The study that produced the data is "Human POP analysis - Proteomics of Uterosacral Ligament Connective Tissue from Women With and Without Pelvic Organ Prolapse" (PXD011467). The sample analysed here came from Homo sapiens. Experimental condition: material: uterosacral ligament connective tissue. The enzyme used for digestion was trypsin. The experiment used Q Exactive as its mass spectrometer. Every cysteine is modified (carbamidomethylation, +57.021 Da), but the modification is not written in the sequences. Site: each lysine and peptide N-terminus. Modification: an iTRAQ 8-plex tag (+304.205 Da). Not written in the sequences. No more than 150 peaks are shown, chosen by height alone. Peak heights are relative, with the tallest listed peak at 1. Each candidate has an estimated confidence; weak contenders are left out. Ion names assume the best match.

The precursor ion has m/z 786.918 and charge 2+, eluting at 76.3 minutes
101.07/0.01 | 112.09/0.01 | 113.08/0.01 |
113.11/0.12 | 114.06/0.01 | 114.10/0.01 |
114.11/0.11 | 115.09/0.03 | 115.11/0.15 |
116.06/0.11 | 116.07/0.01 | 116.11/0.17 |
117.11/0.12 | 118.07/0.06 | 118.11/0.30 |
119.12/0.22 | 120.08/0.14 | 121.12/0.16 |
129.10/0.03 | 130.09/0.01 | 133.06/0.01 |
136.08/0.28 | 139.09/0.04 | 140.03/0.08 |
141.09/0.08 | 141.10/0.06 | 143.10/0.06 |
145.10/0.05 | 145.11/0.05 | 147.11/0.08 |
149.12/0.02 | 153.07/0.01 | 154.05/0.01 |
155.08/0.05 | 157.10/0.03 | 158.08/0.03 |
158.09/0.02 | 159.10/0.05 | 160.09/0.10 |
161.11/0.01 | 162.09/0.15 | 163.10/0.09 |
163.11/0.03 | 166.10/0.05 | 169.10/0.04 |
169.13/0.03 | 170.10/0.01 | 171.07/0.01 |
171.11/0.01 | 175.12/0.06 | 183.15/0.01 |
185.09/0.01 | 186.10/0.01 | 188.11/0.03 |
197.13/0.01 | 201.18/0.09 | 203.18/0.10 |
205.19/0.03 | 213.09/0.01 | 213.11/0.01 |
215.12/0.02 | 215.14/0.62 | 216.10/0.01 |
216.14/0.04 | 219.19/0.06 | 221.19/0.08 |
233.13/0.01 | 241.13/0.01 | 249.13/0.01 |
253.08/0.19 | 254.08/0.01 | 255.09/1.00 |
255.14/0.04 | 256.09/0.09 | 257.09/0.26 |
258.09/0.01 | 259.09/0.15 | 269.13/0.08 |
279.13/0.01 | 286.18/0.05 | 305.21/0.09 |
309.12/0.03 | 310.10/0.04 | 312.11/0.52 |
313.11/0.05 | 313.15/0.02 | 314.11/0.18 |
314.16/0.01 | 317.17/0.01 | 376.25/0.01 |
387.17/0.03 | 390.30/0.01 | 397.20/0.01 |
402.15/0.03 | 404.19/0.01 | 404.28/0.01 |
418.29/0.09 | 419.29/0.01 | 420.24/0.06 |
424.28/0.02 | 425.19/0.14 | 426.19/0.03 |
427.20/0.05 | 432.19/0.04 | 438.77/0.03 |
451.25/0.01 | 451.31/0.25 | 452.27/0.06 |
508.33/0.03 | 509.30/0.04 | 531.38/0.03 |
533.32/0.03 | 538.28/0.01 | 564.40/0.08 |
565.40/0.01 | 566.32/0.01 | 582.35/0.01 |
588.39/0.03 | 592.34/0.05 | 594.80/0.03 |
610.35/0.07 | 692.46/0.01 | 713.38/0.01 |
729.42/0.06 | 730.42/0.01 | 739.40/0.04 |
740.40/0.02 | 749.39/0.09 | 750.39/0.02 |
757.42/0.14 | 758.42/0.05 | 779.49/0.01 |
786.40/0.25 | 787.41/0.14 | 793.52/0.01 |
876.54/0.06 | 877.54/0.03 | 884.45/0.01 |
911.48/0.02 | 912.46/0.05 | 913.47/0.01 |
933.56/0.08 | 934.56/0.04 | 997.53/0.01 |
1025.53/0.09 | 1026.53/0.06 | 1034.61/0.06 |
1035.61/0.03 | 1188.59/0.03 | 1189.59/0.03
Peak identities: 215.14 y2, 286.18 y3, 452.27 b1, 509.30 b2, 610.35 b3, 757.42 b4, 911.48 b6, 1025.53 b7, 1188.59 b8, 197.13 y2-H2O, 592.34 b3-H2O, 739.40 b4-H2O, 424.28 a1, 582.35 a3, 729.42 a4, 997.53 a7, 136.08 imm. Y, 305.21 cleaved tag, 113.11 reporter, 114.10 reporter, 114.11 reporter, 115.11 reporter, 116.11 reporter, 117.11 reporter, 118.11 reporter, 119.12 reporter, 121.12 reporter, 216.14 y2 M+1, 730.42 a4 M+1, 740.40 b4-H2O M+1, 758.42 b4 M+1, 1026.53 b7 M+1, 1189.59 b8 M+1
Peptide call: FGTFPGNYVAPV
How sure: 0.99
Modifications: only the fixed ones
Monoisotopic mass: 1571.8291 Da
Bond coverage: 9 of 11
Protein match: Vinexin (SORBS3, O60504)
Residues: 660-671
Precursor neutral mass: 1571.821 Da
Order not shown by the fragments: P5-G6, P11-V12